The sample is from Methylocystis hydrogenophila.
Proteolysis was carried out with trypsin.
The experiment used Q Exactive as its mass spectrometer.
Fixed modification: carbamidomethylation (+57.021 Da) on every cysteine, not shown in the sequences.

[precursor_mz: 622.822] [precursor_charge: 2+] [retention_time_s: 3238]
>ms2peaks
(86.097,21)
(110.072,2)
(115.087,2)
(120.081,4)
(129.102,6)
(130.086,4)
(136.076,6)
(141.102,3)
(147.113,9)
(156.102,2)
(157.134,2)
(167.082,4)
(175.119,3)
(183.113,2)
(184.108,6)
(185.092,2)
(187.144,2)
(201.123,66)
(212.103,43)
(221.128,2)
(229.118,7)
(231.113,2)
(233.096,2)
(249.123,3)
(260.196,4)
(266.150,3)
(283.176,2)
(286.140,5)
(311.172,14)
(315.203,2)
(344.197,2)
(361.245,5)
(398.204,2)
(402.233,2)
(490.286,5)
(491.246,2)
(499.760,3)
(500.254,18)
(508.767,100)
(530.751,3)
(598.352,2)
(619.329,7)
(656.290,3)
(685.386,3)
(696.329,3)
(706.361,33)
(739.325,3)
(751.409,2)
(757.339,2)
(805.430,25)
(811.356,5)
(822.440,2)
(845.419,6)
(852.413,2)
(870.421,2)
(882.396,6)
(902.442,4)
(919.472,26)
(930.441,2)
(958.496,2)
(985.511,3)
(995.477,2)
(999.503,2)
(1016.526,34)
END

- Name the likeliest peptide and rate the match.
    DIPNVSEETLK, 99%

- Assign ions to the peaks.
  86.10 is Imm-L/I, 129.10 is y1-H2O, 130.09 is y1-NH3, 147.11 is y1, 184.11 is int(PN-CO), 201.12 is a2, 212.10 is int(PN), 229.12 is b2, 260.20 is y2, 311.17 is int(PNV), 361.25 is y3, 398.20 is int(PNVS), 490.29 is y4, 499.76 is y9-H2O++, 500.25 is y9-NH3++, 508.77 is y9++, 619.33 is y5, 656.29 is int(PNVSEE), 706.36 is y6, 805.43 is y7, 902.44 is y8-NH3, 919.47 is y8, 999.50 is y9-NH3, 1016.53 is y9